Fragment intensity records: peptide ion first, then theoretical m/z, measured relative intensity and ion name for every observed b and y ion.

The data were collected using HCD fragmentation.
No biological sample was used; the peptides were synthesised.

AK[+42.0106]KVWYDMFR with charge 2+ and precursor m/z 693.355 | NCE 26
175.119 70 [y1], 242.150 820 [b2],
322.187 40 [y2], 370.245 150 [b3],
453.228 220 [y3], 469.313 540 [b4],
568.255 120 [y4], 572.784 490 [y8++],
655.393 110 [b5], 657.837 130 [y9++],
731.318 300 [y5], 818.456 40 [b6],
917.397 1000 [y6], 933.483 70 [b7],
1016.466 810 [y7], 1144.561 540 [y8],
1211.592 10 [b9]

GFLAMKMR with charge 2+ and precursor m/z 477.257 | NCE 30
175.119 170 [y1], 205.097 340 [b2],
283.151 50 [y4++], 306.159 70 [y2],
318.181 220 [b3], 318.670 150 [y5++],
375.212 410 [y6++], 389.218 50 [b4],
434.254 180 [y3], 448.746 60 [y7++],
565.295 470 [y4], 636.332 1000 [y5],
749.416 490 [y6]

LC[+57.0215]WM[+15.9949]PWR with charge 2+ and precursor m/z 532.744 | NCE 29
175.119 130 [y1], 274.122 590 [b2],
361.198 20 [y2], 396.187 90 [y5++],
458.251 750 [y3], 460.201 70 [b3],
476.202 180 [y6++], 605.286 320 [y4],
607.237 50 [b4], 791.366 1000 [y5],
951.396 220 [y6]